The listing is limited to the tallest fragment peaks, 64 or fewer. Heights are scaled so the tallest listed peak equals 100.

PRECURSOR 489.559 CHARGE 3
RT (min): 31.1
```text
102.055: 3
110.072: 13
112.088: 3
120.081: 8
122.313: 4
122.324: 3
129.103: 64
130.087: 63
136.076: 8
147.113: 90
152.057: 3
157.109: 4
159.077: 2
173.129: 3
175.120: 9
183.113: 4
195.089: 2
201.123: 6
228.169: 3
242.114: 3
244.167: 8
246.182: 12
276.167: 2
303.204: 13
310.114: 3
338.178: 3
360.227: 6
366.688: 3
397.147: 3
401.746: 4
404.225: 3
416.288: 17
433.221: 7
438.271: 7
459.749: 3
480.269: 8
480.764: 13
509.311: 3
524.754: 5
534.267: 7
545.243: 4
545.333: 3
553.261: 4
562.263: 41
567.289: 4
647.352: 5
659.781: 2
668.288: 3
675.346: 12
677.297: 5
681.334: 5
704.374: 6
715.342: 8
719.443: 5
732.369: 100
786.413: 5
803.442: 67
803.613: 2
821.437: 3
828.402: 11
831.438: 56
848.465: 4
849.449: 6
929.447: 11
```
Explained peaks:
110.072	imm H
112.088	imm R-NH3
120.081	imm F
136.076	imm Y
157.109	y1-H2O
175.120	y1
201.123	a2
276.167	y2
404.225	y3
524.754	y8-H2O^2
553.261	y9-H2O^2
562.263	y9^2
567.289	y4
668.288	y11-H2O^2
677.297	y11^2
681.334	y5
828.402	y6
929.447	y7
Peptide candidates:
1) LDDGHTFNYQTR: 0.99
Mods: none
Elemental formula: C63H91N19O22
Calculated mass: 1465.6586 Da
Bond coverage: 9 of 11
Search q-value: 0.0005
From protein: Neutral alpha-glucosidase AB (GANAB, Q14697)
Species: Homo sapiens
Observed mass: 1465.655 Da
Peptide ends: one end was not made by the enzyme

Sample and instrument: Sample from Homo sapiens. The sample: treatment: vehicle (DMSO); time: 7 h; method: label-free. The proteins had been digested by trypsin. Frag. method: HCD.